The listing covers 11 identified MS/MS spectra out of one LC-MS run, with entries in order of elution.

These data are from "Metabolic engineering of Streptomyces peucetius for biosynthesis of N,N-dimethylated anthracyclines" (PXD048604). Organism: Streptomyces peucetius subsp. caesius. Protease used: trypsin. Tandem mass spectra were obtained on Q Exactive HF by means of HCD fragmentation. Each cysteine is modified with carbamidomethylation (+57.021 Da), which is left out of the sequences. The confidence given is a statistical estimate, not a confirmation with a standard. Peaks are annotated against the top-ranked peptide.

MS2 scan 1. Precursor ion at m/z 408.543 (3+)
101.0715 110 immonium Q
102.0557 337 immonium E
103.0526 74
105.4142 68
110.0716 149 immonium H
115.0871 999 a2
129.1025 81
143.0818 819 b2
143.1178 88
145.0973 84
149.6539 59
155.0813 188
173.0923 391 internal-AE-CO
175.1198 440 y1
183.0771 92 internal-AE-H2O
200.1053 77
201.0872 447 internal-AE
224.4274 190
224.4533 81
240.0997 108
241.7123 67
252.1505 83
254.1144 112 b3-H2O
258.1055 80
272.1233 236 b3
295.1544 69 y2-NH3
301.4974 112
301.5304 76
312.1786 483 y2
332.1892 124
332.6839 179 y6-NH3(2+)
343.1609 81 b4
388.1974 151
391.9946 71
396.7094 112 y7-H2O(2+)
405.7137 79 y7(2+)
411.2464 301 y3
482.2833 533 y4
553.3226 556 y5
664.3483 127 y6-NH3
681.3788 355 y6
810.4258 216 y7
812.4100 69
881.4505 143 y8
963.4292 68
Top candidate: AAEAAEQAAVHR
Match confidence: almost certain, 99%
PTMs: none

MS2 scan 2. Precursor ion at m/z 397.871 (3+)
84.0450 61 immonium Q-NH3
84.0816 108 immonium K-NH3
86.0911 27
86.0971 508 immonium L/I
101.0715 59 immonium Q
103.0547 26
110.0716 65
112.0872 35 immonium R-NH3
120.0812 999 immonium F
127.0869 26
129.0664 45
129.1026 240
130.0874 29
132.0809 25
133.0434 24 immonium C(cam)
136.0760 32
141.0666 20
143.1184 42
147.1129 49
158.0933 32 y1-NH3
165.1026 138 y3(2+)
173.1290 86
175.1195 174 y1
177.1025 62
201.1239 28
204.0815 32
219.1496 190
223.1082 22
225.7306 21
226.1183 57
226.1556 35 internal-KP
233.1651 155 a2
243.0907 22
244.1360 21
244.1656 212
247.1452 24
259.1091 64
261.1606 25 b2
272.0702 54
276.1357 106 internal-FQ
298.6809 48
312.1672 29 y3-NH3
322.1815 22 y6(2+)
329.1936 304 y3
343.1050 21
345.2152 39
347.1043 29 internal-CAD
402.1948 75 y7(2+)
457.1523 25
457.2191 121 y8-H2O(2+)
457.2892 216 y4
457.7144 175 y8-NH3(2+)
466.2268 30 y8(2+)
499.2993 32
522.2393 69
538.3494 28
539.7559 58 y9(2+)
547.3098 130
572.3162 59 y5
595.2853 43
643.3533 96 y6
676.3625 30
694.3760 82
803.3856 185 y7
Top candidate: LFQCADKPGR
Match confidence: almost certain, 99%
PTMs: only the fixed ones

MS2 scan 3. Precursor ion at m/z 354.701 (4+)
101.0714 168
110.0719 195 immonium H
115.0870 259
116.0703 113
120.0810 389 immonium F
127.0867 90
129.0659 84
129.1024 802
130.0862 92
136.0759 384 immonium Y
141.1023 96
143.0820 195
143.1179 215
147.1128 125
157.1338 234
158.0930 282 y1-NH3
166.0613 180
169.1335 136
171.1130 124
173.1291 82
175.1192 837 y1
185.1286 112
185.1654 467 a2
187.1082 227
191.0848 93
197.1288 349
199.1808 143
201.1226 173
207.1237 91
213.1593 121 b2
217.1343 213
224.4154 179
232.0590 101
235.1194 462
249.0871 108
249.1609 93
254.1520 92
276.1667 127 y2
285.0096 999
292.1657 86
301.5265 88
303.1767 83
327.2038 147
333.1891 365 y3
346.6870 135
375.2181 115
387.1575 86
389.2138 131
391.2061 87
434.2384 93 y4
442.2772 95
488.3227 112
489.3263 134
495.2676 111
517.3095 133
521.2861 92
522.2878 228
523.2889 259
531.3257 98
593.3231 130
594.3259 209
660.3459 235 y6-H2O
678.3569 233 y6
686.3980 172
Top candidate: VIYKPHPFTGTR
Match confidence: almost certain, 99%
PTMs: none

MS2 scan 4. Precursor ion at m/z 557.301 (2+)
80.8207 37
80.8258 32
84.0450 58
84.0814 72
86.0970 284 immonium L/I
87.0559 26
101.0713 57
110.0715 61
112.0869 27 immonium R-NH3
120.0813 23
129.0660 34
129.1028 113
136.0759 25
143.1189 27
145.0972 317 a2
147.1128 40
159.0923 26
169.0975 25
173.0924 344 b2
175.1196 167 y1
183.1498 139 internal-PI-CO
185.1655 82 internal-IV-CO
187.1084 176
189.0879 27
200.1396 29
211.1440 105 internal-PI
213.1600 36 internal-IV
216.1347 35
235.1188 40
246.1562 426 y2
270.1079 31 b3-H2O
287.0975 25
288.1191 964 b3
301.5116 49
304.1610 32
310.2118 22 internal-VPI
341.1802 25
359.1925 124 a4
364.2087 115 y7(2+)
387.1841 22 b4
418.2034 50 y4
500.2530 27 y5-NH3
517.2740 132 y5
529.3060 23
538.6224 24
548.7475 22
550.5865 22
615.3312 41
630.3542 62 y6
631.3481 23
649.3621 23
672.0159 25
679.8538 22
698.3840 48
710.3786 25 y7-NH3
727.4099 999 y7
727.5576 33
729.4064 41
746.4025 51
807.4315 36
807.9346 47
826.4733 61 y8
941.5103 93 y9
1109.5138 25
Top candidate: TADVPIVGDAR
Match confidence: almost certain, 99%
PTMs: none

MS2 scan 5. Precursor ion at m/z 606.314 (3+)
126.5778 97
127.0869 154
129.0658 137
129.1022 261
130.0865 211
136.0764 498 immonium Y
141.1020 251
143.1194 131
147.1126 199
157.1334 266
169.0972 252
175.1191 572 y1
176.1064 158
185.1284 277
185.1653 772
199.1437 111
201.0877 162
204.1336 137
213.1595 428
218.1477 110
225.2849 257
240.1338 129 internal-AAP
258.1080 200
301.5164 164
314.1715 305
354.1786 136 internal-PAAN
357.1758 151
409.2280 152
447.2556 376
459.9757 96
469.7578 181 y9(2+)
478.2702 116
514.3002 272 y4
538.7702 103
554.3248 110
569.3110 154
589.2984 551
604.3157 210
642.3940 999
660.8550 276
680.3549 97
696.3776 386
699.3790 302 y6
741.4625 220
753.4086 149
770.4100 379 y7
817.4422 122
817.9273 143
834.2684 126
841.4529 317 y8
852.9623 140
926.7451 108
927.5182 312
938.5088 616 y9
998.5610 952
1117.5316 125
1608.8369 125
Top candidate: TTNVSAYAAPAANAPLER
Match confidence: highly likely, 90%
PTMs: none

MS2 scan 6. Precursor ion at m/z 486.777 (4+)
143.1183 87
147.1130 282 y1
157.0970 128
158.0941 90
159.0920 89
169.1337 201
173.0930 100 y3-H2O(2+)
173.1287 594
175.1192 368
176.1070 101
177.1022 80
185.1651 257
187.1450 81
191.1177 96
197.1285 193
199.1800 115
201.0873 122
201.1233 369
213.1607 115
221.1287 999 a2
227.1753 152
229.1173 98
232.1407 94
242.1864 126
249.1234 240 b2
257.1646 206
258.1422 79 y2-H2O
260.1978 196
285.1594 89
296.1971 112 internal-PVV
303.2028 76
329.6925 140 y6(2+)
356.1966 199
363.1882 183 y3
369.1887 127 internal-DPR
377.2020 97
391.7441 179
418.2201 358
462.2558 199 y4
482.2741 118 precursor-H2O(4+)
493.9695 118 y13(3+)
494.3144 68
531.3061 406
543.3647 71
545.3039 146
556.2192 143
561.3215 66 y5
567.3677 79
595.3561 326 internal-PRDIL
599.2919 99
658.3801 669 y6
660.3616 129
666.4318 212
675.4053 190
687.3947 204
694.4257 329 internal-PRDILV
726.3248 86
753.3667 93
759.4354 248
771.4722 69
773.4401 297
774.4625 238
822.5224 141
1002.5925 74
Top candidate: TFTDPRDILVKPVVSEK
Match confidence: highly likely, 90%
PTMs: none

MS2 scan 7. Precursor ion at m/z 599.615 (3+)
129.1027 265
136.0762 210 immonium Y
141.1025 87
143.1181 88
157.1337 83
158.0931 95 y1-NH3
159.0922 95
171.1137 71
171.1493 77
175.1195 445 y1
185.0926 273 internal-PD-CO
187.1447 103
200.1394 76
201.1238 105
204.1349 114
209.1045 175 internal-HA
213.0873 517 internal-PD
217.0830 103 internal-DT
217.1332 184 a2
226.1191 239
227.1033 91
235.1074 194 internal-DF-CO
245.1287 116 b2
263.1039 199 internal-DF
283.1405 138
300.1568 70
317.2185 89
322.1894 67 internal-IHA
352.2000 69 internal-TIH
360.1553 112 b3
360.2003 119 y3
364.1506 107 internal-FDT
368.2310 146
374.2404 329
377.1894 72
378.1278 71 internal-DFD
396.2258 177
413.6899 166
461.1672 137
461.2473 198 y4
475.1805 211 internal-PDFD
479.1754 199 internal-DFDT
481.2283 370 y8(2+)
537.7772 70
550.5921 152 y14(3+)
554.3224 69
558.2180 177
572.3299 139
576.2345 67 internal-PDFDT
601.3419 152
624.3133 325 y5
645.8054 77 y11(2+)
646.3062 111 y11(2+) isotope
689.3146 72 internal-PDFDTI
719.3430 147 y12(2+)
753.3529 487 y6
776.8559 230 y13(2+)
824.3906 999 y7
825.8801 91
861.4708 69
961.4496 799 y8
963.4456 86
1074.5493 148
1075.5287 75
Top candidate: FPDFDTIHAEYTGQR
Match confidence: almost certain, 99%
PTMs: none

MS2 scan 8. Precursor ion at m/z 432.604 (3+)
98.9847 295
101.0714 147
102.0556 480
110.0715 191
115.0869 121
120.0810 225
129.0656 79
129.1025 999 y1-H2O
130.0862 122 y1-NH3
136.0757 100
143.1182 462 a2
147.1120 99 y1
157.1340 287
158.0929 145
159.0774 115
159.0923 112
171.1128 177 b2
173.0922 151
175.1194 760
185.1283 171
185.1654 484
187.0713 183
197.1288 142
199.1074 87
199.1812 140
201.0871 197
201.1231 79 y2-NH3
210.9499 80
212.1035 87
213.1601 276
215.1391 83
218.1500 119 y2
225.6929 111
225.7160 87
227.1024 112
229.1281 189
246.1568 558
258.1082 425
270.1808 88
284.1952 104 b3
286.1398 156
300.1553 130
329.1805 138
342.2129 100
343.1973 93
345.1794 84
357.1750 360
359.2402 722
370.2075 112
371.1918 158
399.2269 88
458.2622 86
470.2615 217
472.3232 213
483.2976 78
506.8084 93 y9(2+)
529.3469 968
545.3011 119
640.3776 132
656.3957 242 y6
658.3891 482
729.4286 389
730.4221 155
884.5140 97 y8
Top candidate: VALKLDPDLLAK
Match confidence: highly likely, 90%
PTMs: none
Probable second peptide in the scan: VIADAVAEGLIAR (3+), giving 175.1194 = y1, 213.1601 = b2, 246.1568 = y2, 359.2402 = y3, 399.2269 = b4, 470.2615 = b5, 472.3232 = y4, 529.3469 = y5, 658.3891 = y6, 729.4286 = y7

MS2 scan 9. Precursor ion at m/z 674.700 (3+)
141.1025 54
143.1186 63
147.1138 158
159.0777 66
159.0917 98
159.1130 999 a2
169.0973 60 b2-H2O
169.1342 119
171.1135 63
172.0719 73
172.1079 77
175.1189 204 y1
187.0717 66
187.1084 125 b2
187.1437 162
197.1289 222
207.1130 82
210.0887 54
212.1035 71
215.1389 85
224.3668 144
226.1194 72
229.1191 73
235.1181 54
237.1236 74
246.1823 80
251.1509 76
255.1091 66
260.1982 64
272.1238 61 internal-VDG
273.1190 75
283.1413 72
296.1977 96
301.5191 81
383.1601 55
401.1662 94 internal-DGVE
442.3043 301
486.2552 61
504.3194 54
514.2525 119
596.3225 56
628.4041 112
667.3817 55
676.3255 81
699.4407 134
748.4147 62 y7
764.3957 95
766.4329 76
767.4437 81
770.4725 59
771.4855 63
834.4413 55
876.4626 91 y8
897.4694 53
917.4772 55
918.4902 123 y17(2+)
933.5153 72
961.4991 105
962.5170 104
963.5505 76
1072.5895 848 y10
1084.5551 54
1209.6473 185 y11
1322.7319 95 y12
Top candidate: SVDGVEILHPVQANAVFAR
Match confidence: highly likely, 90%
PTMs: none

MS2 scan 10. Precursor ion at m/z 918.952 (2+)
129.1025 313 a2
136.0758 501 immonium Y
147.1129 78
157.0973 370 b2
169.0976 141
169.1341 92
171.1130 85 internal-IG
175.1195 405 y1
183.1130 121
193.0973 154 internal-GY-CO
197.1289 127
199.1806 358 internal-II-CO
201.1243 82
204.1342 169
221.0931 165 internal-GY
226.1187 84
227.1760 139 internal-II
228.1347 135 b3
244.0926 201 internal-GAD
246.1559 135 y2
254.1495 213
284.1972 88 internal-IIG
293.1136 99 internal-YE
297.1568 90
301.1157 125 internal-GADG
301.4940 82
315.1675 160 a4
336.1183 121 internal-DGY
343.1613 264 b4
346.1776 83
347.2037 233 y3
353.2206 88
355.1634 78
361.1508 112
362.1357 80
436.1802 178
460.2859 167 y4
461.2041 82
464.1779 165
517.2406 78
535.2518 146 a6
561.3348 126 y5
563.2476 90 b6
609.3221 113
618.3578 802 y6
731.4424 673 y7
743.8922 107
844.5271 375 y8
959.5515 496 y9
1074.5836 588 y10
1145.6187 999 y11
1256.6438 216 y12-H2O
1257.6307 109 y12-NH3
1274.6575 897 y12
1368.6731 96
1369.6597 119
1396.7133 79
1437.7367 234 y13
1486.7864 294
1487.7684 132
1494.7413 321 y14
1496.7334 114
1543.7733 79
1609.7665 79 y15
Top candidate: VGADGYEADDIIGTLTAR
Match confidence: almost certain, 99%
PTMs: none

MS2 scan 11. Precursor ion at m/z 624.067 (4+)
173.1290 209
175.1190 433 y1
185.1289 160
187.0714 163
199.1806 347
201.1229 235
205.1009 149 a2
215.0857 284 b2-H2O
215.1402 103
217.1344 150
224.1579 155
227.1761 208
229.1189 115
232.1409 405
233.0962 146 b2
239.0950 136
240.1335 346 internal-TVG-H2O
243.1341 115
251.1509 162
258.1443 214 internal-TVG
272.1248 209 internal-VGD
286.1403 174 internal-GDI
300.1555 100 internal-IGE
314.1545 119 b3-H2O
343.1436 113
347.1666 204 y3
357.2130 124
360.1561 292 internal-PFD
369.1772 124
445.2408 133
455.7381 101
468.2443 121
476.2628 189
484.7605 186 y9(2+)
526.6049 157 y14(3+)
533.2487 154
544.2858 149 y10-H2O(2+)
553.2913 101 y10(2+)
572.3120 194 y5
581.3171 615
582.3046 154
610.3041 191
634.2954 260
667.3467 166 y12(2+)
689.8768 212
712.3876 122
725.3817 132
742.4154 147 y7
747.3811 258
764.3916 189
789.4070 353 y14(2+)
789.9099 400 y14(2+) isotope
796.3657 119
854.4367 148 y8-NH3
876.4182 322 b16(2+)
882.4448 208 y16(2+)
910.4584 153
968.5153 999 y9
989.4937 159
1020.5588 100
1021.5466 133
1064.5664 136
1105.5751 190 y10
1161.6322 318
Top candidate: MTVGDIIGEPFDIHPEVAPKGDR
Match confidence: highly likely, 90%
PTMs: none